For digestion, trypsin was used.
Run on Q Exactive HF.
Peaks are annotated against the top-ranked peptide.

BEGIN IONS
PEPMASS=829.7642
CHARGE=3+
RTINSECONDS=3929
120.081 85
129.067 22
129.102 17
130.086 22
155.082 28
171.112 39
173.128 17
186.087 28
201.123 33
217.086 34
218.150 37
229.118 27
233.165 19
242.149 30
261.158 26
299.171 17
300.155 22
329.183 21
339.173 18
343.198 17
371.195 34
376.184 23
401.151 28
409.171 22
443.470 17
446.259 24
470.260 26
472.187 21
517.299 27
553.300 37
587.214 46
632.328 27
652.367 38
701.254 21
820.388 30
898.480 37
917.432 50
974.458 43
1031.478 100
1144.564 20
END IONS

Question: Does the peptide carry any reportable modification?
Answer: None to report.

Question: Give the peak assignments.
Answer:
ion	m/z
immonium F	120.081
internal GA	129.067
y1-H2O	129.102
y1-NH3	130.086
internal GP	155.082
b2	171.112
internal GQ	186.087
y2-NH3	201.123
y2	218.150
internal EV	229.118
internal FL-CO	233.165
b3	242.149
internal FL	261.158
internal LGQ	299.171
internal AEV	300.155
a4	343.198
b4	371.195
internal VEF	376.184
y4	446.259
b5	470.260
internal PGMDA	472.187
y5	517.299
b6-H2O	553.300
internal PGMDAD	587.214
y6	632.328
b7-H2O	652.367
y8	820.388
b9	898.480
y9	917.432
y10	974.458
y11	1031.478
y12	1144.564

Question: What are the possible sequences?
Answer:
* LGAEVTVVEFLGQIGGPGMDADIAK (confident)

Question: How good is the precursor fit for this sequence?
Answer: The mass error is -0.8 ppm, as the calculated m/z is 829.7648.

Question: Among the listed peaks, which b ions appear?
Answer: b2, b3, b4, b5 and b9.

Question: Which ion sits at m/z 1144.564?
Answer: Peak m/z 1144.564 -> y12: the last 12 residues (IGGPGMDADIAK), charge 1+.

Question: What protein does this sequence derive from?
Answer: Dihydrolipoyl dehydrogenase (Aud_000332, A0A8E0QJH0, Aspergillus udagawae), residues 241 to 265 (other genes whose proteins hold it: 2).